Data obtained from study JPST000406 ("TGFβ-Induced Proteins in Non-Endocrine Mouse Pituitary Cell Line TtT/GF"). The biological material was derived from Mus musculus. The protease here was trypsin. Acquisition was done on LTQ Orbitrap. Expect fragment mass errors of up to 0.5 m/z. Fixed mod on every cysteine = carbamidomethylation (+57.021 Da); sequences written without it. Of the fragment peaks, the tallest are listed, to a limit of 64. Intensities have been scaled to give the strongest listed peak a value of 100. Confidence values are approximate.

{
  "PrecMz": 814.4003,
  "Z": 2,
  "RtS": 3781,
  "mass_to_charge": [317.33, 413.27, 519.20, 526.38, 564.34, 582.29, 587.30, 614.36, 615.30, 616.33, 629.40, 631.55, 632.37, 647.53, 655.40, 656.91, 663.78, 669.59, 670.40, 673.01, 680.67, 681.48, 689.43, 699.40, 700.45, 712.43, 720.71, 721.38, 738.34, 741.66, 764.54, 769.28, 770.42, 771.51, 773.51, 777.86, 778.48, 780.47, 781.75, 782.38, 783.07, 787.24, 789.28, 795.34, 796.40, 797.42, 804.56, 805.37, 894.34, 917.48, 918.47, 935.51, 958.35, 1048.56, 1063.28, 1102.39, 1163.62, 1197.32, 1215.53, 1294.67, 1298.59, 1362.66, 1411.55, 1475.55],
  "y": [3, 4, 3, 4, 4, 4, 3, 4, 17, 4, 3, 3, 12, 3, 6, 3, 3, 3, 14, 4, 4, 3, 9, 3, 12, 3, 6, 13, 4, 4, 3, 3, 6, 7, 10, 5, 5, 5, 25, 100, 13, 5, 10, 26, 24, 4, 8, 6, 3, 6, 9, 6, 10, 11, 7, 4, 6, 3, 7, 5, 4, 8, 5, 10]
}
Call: GEM(ox)MDLQHGSLFLK(+6)
Confidence in the match: 85%
Other possibilities: GEMM(ox)DLQHGSLFLK(+6), 15%
Same sequence; the site is what is uncertain.
Chemical formula: C64[13C]6H112N18O22S2
Error: +1.2 ppm
Share of listed intensity explained: 23%
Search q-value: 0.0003
Observed mass: 1626.786 Da
Fragment assignments for the leading candidate:
670.40 → y6
721.38 → y12 2+
1048.56 → y9
958.35 → b8
1475.55 → b13
918.47 → y8-NH3
1362.66 → b12
1215.53 → b11
935.51 → y8
1163.62 → y10
917.48 → y8-H2O
1294.67 → y11
1102.39 → b10
582.29 → y10 2+
413.27 → y3
526.38 → y4